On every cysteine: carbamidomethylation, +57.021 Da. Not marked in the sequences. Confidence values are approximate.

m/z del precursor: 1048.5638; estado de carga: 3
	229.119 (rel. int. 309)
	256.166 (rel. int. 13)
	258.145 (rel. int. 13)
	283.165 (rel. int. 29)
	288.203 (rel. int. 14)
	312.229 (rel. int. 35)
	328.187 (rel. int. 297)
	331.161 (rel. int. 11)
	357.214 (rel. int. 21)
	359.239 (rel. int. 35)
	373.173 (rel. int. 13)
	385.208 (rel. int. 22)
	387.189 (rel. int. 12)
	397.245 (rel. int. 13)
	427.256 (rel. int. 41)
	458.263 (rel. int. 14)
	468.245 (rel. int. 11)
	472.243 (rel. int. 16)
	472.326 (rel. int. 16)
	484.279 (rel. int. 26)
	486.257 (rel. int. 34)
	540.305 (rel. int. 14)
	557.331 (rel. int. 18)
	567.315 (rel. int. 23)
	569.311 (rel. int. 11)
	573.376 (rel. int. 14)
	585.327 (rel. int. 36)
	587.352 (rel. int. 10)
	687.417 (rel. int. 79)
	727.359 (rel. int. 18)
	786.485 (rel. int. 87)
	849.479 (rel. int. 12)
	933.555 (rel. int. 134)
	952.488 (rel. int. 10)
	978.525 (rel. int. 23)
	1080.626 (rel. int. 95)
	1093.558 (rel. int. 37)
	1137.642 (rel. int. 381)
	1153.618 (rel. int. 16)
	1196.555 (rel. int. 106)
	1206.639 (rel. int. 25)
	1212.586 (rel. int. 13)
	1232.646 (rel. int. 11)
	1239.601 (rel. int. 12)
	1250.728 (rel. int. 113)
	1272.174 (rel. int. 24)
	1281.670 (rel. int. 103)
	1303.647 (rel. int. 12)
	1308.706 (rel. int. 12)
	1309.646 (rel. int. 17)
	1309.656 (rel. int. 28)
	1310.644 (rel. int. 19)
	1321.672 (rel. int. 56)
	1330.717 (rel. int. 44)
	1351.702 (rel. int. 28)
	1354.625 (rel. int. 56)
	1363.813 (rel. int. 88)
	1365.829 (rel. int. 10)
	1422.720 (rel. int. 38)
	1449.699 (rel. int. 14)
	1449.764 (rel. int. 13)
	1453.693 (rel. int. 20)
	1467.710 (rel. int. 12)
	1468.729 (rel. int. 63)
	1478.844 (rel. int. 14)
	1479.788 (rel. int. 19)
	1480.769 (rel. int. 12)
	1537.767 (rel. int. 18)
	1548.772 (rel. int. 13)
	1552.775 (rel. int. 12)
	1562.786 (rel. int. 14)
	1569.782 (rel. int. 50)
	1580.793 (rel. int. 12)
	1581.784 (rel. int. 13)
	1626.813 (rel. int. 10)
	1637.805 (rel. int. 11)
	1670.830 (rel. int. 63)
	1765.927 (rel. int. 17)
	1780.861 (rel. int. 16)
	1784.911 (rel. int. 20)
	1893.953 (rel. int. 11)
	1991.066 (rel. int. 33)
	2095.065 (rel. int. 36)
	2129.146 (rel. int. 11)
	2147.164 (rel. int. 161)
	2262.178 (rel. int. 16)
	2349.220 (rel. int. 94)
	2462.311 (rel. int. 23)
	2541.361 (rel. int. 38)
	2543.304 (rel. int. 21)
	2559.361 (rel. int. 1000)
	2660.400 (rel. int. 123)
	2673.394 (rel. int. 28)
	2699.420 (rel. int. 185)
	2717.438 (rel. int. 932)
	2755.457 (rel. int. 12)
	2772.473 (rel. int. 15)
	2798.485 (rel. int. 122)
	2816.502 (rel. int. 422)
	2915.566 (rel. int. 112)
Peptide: DIVVGTPISDRPQGTEDLLGFFVNTLALR
Estimated confidence: almost certain
Modified residues: none
Formula: C141H227N37O44
Theoretical neutral mass: 3142.6663 Da
Explained intensity: 79%
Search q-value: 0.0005
Source protein: Linear gramicidin synthase subunit B (lgrB1, A0ABY3YSQ8)
Taxon: Streptomyces rimosus
Measured neutral mass: 3142.670 Da
Annotated peaks: 229.119 b2, 256.166 int VVG, 258.145 int VGT, 288.203 y2, 312.229 int IVV, 328.187 b3, 357.214 int VVGT, 359.239 y3, 427.256 b4, 472.326 y4, 484.279 b5, 557.331 a6, 567.315 b6-18, 573.376 y5, 585.327 b6, 687.417 y6, 786.485 y7, 933.555 y8, 1080.626 y9, 1137.642 y10, 1153.618 b11, 1250.728 y11, 1330.717 y24(2+), 1363.813 y12, 1449.764 y27-17(2+), 1478.844 y13, 1780.861 b17, 1893.953 b18, 1991.066 y18, 2129.146 y19-18, 2147.164 y19, 2262.178 y20, 2349.220 y21, 2462.311 y22, 2541.361 y23-18, 2559.361 y23, 2660.400 y24, 2699.420 y25-18, 2717.438 y25, 2798.485 y26-18, 2816.502 y26, 2915.566 y27

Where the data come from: The sample was obtained from Streptomyces rimosus subsp. rimosus. Sample conditions: material: cells. Cleavage enzyme: trypsin. Source instrument: Q Exactive HF. Fragments with a clear isotope pattern were recalculated as singly charged ions.